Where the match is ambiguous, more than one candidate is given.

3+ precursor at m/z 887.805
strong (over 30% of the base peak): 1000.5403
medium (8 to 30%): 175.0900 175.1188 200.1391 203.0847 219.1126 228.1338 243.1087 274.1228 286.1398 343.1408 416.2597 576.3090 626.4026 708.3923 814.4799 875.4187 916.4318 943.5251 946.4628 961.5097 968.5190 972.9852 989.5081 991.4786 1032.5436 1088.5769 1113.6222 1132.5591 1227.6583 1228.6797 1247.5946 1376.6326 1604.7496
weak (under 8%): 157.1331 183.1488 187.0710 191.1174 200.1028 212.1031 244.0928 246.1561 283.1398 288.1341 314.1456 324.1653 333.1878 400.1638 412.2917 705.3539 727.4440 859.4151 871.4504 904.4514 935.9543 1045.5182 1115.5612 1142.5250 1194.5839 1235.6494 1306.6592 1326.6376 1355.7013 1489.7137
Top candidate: AIKVGGNYGEVFAQNIGESTPIGLAR (very strong)
Mods: none; Molecular formula: C118H189N33O37; Theoretical neutral mass: 2660.3922 Da; Matched intensity: 44%; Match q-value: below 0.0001; From protein: Glutamate/glutamine/aspartate/asparagine ABC transporter, periplasmic substrate-binding protein (SPO0519, Q5LW24); Position in protein: 337-362; Taxon: Ruegeria pomeroyi; Measured neutral mass: 2660.393 Da
Fragment assignments: 175.1188 is y1 | 246.1561 is y2 | 416.2597 is y4 | 626.4026 is y6 | 727.4440 is y7 | 814.4799 is y8 | 943.5251 is y9 | 1000.5403 is y10 | 1113.6222 is y11 | 1227.6583 is y12 | 1355.7013 is y13 | 412.2917 is b4 | 989.5081 is b10 | 1088.5769 is b11 | 1235.6494 is b12 | 1306.6592 is b13 | 157.1331 is a2 | 961.5097 is a10 | 286.1398 is internal GEV | 314.1456 is internal AQN
Probably mixed in: GGPGMQEMLYPTSYLK (2+), giving 212.1031 is b3 | 400.1638 is b5 | 708.3923 is y6 | 871.4504 is y7

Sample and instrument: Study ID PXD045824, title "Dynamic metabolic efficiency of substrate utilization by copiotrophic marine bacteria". Species listed for the study: Alteromonas macleodii and Ruegeria pomeroyi DSS-3. Sample conditions: strain: DSS-3; material: cells; medium: acetate. The protease here was trypsin. The experiment used Orbitrap Fusion as its mass spectrometer.